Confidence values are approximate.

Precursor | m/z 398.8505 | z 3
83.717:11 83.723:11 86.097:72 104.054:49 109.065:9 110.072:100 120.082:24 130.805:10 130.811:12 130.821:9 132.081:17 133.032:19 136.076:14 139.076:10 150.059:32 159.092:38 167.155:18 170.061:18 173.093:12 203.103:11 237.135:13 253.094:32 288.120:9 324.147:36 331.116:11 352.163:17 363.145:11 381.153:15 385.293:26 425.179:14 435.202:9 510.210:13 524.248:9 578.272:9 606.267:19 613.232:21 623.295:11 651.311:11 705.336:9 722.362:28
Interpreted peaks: 150.059 y1 | 324.147 b2 | 510.210 b4 | 623.295 b5 | 722.362 b6 | 237.135 int. VH | 253.094 int. HD | 352.163 int. VHD | 86.097 immonium L/I | 104.054 immonium M | 110.072 immonium H | 159.092 immonium W
Candidate: WHEGIVHDAM [99%]
Calculated mass: 1193.5288 Da; Mass error: +0.7 ppm; Intensity explained: 54%; Cleavages seen: 5 of 9; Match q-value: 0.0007; Precursor neutral mass: 1193.530 Da; Order not shown by the fragments: W1-H2, E3-G4, H7-A9

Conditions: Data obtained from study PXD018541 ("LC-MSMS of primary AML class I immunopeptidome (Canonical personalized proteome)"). The sample material stems from Homo sapiens. Sample details: material: leukemic blasts; clinical group: acute myeloid leukemia; extract: MHC class I peptides. The analysis was done without digesting the sample with a protease. The mass spectrometer was Q Exactive HF.